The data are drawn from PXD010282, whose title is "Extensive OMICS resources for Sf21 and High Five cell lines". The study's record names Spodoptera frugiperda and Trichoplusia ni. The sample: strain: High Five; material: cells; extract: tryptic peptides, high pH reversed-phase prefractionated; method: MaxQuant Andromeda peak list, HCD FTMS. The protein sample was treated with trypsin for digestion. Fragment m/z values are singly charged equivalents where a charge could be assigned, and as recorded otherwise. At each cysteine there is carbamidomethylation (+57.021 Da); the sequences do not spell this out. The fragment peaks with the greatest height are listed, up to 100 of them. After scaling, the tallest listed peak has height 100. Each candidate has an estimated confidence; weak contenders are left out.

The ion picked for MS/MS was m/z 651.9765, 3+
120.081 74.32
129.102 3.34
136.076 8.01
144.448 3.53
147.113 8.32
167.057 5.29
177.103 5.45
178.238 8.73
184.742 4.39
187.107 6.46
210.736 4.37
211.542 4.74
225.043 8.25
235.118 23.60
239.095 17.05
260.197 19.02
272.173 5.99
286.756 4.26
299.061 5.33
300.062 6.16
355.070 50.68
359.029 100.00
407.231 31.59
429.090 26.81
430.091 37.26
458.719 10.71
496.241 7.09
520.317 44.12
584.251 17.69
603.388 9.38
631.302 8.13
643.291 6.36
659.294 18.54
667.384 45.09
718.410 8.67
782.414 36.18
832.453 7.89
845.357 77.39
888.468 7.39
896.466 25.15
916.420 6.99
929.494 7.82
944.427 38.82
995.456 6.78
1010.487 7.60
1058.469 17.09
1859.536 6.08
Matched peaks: 120.081 = immonium F; 129.102 = y1-H2O; 136.076 = immonium Y; 147.113 = y1; 235.118 = int(PH); 260.197 = y2; 407.231 = y3; 520.317 = y4; 603.388 = y5-CH4SO; 631.302 = a6; 659.294 = b6; 667.384 = y5; 718.410 = y6-CH4SO; 782.414 = y6; 832.453 = y7-CH4SO; 845.357 = b8; 944.427 = b9; 1058.469 = b10
ID: GGFPHYGEVNNDFIM[Oxidation]IK
Chance of being right: 99%
PTMs: oxidation on M15
Monoisotopic mass: 1952.9091 Da
Matched intensity: 54%
Bonds covered: 10 of 16
Source protein: 60S ribosomal protein L3 (LOC113506956, A0A7E5WYP5)
Residues: 318-334